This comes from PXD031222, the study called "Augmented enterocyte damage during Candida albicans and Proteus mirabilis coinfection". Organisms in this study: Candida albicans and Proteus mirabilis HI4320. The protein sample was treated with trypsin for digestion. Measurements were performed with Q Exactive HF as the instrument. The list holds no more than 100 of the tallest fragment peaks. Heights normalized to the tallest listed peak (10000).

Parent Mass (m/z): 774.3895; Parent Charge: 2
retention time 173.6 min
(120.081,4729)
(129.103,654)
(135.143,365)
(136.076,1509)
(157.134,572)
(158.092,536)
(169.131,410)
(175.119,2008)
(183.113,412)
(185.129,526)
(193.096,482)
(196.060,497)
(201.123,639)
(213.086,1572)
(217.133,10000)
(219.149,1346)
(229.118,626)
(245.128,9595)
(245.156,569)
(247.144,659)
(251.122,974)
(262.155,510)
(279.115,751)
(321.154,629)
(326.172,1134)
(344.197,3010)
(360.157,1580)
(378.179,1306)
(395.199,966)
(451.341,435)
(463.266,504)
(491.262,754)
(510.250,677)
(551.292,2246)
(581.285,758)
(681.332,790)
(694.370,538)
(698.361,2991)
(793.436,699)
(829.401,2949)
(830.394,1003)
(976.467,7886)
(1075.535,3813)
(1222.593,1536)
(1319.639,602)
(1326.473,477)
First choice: LDPFVFMFGVGYR
Confidence in the match: favoured
Alternatives: IDPFVFMFGVGYR [outside chance]
The I/L forms fit the peaks equally well.
Measured neutral mass: 1546.764 Da
Annotated peaks (top candidate): 175.119 = y1 | 395.199 = y3 | 551.292 = y5 | 698.361 = y6 | 829.401 = y7 | 976.467 = y8 | 1075.535 = y9 | 1222.593 = y10 | 229.118 = b2 | 326.172 = b3 | 158.092 = y1-NH3 | 321.154 = y2-NH3 | 378.179 = y3-NH3 | 681.332 = y6-NH3 | 201.123 = a2 | 213.086 = internal DP | 217.133 = internal PF-CO | 219.149 = internal FV-CO | 245.128 = internal PF | 247.144 = internal FV | 251.122 = internal FM-CO | 279.115 = internal FM | 344.197 = internal PFV | 360.157 = internal DPF | 491.262 = internal PFVF | 120.081 = F immonium | 136.076 = Y immonium